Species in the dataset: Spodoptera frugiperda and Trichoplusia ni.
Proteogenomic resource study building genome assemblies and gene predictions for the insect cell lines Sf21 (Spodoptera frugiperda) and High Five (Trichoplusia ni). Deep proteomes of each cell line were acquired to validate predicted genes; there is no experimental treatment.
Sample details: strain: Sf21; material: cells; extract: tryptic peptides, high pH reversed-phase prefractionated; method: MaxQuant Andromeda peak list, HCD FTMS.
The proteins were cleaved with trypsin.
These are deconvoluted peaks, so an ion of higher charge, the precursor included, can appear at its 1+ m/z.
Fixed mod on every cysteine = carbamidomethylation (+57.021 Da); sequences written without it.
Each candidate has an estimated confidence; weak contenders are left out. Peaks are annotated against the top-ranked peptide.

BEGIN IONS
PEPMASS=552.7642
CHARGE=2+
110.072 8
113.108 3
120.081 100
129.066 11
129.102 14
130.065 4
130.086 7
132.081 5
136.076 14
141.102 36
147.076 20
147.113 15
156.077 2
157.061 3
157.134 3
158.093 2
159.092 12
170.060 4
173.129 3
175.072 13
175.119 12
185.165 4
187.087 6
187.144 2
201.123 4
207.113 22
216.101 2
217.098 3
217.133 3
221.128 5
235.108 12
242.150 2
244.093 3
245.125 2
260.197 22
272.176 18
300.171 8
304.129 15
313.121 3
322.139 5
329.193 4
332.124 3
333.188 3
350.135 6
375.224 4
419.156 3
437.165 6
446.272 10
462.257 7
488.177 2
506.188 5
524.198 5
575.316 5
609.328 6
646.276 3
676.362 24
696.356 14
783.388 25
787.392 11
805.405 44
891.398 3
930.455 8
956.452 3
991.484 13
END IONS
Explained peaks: 147.113 (y1 +K), 260.197 (y2 +I), 375.224 (y3 +D), 462.257 (y4 +S), 609.328 (y5 +F), 696.356 (y6 +S), 783.388 (y7 +S), 930.455 (y8 +F), 175.072 (b2 +SS), 322.139 (b3 +F), 129.102 (y1-H2O), 130.086 (y1-NH3), 157.061 (b2-H2O), 304.129 (b3-H2O), 147.076 (a2), 207.113 (internal SF-CO), 217.098 (internal SF-H2O), 235.108 (internal SF), 332.124 (internal FSD-H2O), 350.135 (internal FSD), 437.165 (internal SFSD), 120.081 (immonium F)
Rank 1: SSFSSFSDIK - near certain
Molecular formula: C49H73N11O18
Calculated monoisotopic mass: 1103.5135 Da
Error: +0.3 ppm
Bond coverage: 8 of 9
Precursor neutral mass: 1103.514 Da
Peptide ends: one end was not made by the enzyme
Order not fixed by the main ion series: none